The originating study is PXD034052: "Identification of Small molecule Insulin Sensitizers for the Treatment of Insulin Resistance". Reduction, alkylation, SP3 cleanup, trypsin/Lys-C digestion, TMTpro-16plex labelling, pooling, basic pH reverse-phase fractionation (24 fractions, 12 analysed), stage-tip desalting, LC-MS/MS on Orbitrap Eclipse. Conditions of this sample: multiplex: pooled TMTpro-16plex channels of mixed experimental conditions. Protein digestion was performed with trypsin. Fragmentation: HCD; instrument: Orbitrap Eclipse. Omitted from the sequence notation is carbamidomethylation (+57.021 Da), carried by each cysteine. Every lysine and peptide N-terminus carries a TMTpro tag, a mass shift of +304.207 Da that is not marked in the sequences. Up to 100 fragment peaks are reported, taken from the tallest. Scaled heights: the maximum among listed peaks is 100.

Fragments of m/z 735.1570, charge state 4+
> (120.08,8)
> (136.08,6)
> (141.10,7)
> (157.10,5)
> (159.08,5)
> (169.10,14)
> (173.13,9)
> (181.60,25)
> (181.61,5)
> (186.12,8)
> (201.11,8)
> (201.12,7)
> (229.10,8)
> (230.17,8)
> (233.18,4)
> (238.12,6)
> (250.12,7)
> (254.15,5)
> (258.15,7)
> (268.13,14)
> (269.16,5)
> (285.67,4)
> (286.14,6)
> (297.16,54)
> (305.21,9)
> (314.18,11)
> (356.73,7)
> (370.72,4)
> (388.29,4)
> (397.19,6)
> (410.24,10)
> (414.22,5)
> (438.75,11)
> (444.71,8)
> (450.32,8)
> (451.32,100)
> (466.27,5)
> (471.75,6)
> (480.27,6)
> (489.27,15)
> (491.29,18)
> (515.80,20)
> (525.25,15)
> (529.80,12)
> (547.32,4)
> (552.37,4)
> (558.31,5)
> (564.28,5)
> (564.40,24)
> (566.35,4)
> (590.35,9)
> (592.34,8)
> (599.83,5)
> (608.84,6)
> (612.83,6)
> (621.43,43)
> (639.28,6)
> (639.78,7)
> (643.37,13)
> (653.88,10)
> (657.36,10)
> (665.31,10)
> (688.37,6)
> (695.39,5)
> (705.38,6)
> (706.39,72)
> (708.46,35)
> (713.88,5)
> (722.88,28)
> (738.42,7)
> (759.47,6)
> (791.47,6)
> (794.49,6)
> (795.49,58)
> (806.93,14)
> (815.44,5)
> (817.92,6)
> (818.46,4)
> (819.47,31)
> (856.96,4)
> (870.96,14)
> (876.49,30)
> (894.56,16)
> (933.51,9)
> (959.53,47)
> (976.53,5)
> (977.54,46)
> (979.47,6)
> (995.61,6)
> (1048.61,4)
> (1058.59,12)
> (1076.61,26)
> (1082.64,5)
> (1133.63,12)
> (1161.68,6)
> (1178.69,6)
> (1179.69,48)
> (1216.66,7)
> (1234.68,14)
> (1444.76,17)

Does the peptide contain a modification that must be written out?
Negative.

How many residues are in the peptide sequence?
A total of 23 residues.

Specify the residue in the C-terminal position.
Residue: lysine (K).

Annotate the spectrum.
y(1) at 451.32; y(2) at 564.40; y(3) at 621.43; y(4) at 708.46; y(5) at 795.49; y(6) at 894.56; y(7) at 995.61; y(8) at 1082.64; y(9) at 1179.69; y(9)++ at 590.35; y(12)++ at 738.42; b(1) at 491.29; b(2) at 592.34; b(3) at 706.39; b(4) at 819.47; b(5) at 876.49; b(6) at 977.54; b(7) at 1076.61; b(8) at 1133.63; b(9) at 1234.68; y(9)-H2O at 1161.68; b(3)-H2O at 688.37; b(6)-H2O at 959.53; b(7)-H2O at 1058.59; b(9)-H2O at 1216.66; b(11)-H2O at 1444.76; a(4) at 791.47; a(7) at 1048.61; int(PA-CO) at 141.10; int(VG) at 157.10; int(GT) at 159.08; int(PA) at 169.10; int(TV-CO) at 173.13; int(PM-CO) at 201.11; int(TV) at 201.12; int(PM) at 229.10; int(GTV) at 258.15; int(PST-H2O) at 268.13; int(PST) at 286.14; int(PAQ) at 297.16; int(PMPA) at 397.19; int(PMPAQ) at 525.25; intact tag at 305.21

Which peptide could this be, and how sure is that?
WTNLGTVGTPMPAQPSTVSSGLK (prob. 0.99)

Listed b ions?
b1, b2, b3, b4, b5, b6, b7, b8 and b9.

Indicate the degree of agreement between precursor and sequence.
The deviation from the calculated m/z of 735.1554 is +2.1 ppm.